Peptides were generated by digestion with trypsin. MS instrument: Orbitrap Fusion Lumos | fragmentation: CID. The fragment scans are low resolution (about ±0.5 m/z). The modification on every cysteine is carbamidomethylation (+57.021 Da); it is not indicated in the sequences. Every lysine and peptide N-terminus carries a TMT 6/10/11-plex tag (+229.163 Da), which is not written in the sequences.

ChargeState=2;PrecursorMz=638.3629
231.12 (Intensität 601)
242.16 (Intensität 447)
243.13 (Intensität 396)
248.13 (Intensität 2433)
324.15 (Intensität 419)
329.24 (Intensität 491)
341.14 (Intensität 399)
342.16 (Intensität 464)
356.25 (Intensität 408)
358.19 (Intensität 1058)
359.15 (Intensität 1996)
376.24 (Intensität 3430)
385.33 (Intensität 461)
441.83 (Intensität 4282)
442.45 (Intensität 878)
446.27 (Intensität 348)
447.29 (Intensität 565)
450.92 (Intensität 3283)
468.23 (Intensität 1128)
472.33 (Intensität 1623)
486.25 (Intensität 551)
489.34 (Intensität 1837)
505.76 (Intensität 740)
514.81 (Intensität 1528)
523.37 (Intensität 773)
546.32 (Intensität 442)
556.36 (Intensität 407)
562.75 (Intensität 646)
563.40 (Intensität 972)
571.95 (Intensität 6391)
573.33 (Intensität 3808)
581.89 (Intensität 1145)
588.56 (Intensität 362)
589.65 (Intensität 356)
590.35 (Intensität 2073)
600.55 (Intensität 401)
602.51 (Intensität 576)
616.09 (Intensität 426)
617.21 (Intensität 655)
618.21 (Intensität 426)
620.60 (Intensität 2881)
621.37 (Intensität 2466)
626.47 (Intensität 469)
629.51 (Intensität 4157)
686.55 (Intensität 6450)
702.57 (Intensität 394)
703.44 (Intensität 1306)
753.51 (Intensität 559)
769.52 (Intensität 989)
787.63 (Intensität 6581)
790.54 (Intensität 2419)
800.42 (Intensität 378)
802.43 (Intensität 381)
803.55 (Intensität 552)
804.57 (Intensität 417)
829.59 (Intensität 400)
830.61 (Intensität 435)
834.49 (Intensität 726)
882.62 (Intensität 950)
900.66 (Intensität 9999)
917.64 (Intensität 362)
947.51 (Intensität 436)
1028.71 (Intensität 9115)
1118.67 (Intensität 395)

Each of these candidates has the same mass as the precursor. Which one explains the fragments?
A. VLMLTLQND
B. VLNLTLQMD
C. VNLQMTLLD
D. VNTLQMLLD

A, VLMLTLQND. Totals of matched b and y ions: 14 for A, 6 for B, 3 for C and 2 for D.

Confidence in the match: very high
What each peak is: 248.13 y2 +ND | 376.24 y3 +Q | 489.34 y4 +L | 590.35 y5 +T | 703.44 y6 +L | 834.49 y7 +M | 947.51 y8 +L | 329.24 b1 +V | 442.45 b2 +L | 573.33 b3 +M | 686.55 b4 +L | 787.63 b5 +T | 900.66 b6 +L | 1028.71 b7 +Q | 231.12 y2-NH3 | 358.19 y3-H2O | 359.15 y3-NH3 | 472.33 y4-NH3 | 769.52 b5-H2O | 882.62 b6-H2O | 629.51 prec-H2O++